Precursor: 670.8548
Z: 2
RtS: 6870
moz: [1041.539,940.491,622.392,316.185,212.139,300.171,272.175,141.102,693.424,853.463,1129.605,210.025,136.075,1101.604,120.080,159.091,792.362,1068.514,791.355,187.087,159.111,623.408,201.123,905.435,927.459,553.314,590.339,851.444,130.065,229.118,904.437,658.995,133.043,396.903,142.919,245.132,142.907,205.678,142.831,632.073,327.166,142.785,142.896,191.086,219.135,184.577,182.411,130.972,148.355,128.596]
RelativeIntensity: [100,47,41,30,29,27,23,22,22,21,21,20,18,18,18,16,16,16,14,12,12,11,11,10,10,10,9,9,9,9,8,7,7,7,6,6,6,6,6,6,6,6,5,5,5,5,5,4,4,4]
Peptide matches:
1. LWTSC(cam)APLNIR(+10) (prob. 0.99)
Matched intensity: 41%; Backbone bonds with an ion: 5 of 10; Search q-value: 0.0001; Species: Homo sapiens; Observed mass: 1339.695 Da; Order not fixed by the main ion series: L1-W2, P7-R11
What each peak is: 622.392 y5+, 693.424 y6+, 853.463 y7+, 940.491 y8+, 1041.539 y9+, 300.171 b2+, 272.175 a2+, 133.043 C(cam) immonium, 159.091 W immonium

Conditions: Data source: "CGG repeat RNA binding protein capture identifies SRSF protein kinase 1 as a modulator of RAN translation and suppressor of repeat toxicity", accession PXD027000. The sample originates from Homo sapiens. Experimental condition: strain: HEK293T; material: cells; extract: FLAG pull-down of PP7-tagged RNA. Proteolysis was carried out with trypsin. Fragmentation: HCD; instrument: Orbitrap Fusion.